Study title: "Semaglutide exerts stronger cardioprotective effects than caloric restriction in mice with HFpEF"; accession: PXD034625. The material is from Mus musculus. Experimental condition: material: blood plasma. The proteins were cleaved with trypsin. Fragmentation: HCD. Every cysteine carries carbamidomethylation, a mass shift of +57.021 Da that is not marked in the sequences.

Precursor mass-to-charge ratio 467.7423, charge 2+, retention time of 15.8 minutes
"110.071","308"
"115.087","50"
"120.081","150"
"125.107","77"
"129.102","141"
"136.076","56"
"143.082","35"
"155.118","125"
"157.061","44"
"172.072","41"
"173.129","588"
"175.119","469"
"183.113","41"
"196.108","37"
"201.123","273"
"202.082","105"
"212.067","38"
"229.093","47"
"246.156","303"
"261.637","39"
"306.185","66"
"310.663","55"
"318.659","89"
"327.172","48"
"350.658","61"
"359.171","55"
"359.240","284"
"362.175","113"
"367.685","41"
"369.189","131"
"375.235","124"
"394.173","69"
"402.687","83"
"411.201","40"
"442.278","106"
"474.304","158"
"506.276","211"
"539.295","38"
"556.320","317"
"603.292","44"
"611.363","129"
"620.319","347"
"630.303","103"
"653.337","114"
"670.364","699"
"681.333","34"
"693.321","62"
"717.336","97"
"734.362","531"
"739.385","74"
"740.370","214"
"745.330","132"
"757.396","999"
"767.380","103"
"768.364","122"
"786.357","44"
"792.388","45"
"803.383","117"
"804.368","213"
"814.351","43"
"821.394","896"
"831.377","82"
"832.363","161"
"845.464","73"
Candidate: LSNNM[+15.9949]LAR
ID confidence: confident
Molecular formula: C37H67N13O13S
Theoretical neutral mass: 933.4702 Da
Error: -0.2 ppm
Bonds covered: 7 of 7
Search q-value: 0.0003
Protein match: Carboxypeptidase N subunit 2 (Cpn2, Q9DBB9)
Location: 200-207
Measured neutral mass: 933.470 Da
Peaks accounted for:
- 173.129: a2
- 175.119: y1
- 183.113: b2-H2O
- 201.123: b2
- 202.082: internal SN
- 229.093: internal NN
- 246.156: y2
- 310.663: y5++
- 359.171: y6-NH3++
- 359.240: y3
- 367.685: y6++
- 402.687: y7-NH3++
- 411.201: y7++
- 442.278: y4-CH4SO
- 506.276: y4
- 556.320: y5-CH4SO
- 603.292: y5-NH3
- 620.319: y5
- 670.364: y6-CH4SO
- 717.336: y6-NH3
- 734.362: y6
- 757.396: y7-CH4SO
- 803.383: y7-H2O
- 804.368: y7-NH3
- 821.394: y7